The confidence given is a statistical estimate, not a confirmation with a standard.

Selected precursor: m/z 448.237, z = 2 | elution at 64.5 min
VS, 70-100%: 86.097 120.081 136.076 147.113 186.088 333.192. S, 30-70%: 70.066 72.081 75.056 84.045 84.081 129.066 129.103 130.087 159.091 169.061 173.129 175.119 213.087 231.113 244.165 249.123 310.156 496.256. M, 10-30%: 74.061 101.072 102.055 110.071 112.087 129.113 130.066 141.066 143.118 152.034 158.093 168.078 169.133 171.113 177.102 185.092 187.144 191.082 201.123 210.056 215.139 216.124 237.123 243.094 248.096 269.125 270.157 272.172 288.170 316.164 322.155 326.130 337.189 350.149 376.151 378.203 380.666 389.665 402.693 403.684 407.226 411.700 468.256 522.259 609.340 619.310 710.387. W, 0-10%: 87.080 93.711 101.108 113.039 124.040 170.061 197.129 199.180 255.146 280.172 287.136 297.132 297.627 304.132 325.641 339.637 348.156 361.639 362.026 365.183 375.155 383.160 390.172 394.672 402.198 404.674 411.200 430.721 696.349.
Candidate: GQTLYWK (secure)
Chemical formula: C43H62N10O11 | Calculated monoisotopic mass: 894.4600 Da | Matched intensity: 40% | From protein: Basement membrane proteoglycan (unc-52, Q06561) | Organism: Caenorhabditis elegans | Observed mass: 894.459 Da
What each peak is: imm. L/I = 86.097, y1 = 147.113, y2 = 333.192, b2 = 186.088, imm. Y = 136.076, y1-H2O = 129.103, b2-NH3 = 169.061, y3 = 496.256, y1-NH3 = 130.087, imm. K-NH3 = 84.081, imm. W = 159.091, imm. Q-NH3 = 84.045, y5 = 710.387, y4 = 609.340, int TLY = 378.203, b2-H2O = 168.078, y2-NH3 = 316.164, b3-H2O = 269.125, imm. Q = 101.072, a2 = 158.093, imm. T = 74.061, b3 = 287.136, imm. K = 101.108

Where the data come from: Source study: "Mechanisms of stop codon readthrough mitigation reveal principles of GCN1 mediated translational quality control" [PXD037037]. Organisms in this study: Caenorhabditis elegans and Homo sapiens. The peptides come from proteins digested with trypsin. The spectra come from Q Exactive HF, and fragmentation was by HCD.